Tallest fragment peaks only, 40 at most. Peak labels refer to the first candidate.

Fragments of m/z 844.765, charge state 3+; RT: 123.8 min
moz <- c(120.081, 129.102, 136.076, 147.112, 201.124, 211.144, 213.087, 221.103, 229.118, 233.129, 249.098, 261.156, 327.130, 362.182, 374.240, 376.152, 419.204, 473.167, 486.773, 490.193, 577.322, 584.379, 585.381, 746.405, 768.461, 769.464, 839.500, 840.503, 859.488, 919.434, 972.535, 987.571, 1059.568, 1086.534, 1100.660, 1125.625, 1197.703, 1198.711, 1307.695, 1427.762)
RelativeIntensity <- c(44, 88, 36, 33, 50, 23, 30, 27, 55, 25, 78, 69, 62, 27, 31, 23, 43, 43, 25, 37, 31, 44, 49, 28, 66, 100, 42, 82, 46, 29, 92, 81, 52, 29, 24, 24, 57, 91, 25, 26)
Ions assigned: a2 at 221.103; b2 at 249.098; b3 at 362.182; b4 at 419.204; y6 at 746.405; y7 at 859.488; y9 at 1100.660
Ranked matches:
#1 [Gln->pyro-Glu]-QHLGASGPDTADVEALKLEVTELR (90%)
Modifications: cyclisation to pyroglutamate on the N-terminus; Molecular formula: C109H178N30O39; Calculated mass: 2531.2867 Da; Share of listed intensity explained: 15%; Bond coverage: 6 of 23; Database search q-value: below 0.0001; Source protein: c-Myc-binding protein (DPMN_044964, A0A9D4D456); Residues: 50-73; Observed mass: 2531.273 Da; Residues whose order the peaks leave open: Q1-H2, A5-A15, L16-K17, E19-R24
Looks chimeric with: VETGILKPGMVVTFSPANITTEVK, charge 3, m/z 844.46; its peaks: y1 at 147.112; b2 at 229.118; y5 at 577.322; y9 at 972.535; y10 at 1059.568; b11 at 1125.625

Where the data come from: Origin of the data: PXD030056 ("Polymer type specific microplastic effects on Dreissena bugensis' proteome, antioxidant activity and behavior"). Organism(s): Dreissena rostriformis bugensis. Experimental condition: material: digestive gland. The protease used was trypsin. Mass spectrometer used: Q Exactive HF-X.